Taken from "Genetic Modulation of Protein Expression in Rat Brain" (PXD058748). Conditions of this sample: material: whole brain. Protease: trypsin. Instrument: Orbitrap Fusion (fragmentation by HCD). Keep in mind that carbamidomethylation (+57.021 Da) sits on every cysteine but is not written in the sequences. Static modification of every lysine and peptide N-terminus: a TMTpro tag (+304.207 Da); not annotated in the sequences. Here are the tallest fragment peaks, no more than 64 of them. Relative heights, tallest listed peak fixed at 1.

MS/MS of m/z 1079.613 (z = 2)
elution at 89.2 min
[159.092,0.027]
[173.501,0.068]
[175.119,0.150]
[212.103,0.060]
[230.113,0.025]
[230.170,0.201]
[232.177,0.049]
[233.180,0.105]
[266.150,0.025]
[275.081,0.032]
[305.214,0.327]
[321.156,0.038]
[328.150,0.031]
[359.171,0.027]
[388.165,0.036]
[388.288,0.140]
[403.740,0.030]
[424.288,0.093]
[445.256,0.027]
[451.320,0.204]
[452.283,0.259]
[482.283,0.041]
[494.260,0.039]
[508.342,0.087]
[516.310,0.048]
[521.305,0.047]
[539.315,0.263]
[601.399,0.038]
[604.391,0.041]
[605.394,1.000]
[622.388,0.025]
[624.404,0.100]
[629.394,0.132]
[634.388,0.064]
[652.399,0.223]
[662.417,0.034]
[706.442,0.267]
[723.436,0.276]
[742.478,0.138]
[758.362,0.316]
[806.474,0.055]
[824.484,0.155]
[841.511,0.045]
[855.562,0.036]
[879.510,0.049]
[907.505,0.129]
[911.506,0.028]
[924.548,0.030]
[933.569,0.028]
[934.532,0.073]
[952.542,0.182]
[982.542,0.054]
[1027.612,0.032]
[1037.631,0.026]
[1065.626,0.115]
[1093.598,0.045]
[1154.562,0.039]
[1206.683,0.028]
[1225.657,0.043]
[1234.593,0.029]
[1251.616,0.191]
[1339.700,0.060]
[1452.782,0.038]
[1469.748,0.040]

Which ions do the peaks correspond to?
212.10 = internal TQ-H2O, 230.11 = internal TQ, 275.08 = internal CN, 305.21 = cleaved tag, 388.17 = internal ICN, 424.29 = a(1), 451.32 = y(1), 452.28 = b(1), 508.34 = y(2), 521.31 = b(2)-H2O, 539.32 = b(2), 605.39 = y(3), 624.40 = a(3), 634.39 = b(3)-H2O, 652.40 = b(3), 706.44 = y(4), 723.44 = b(4), 806.47 = b(5)-H2O, 824.48 = b(5), 924.55 = a(6), 933.57 = y(6), 934.53 = b(6)-H2O, 952.54 = b(6), 1037.63 = a(7), 1065.63 = b(7), 1093.60 = y(7), 1206.68 = y(8), 1225.66 = b(8), 1339.70 = b(9), 1452.78 = b(10)

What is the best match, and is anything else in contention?
FSIATQICNITPGK
Est. probability: 99%

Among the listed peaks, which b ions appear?
b1, b2, b3, b4, b5, b6, b7, b8, b9 and b10.

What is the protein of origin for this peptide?
Kininogen-1 (Kng1, P08934), residues 119 to 132; the same sequence is also encoded elsewhere (other genes: 3).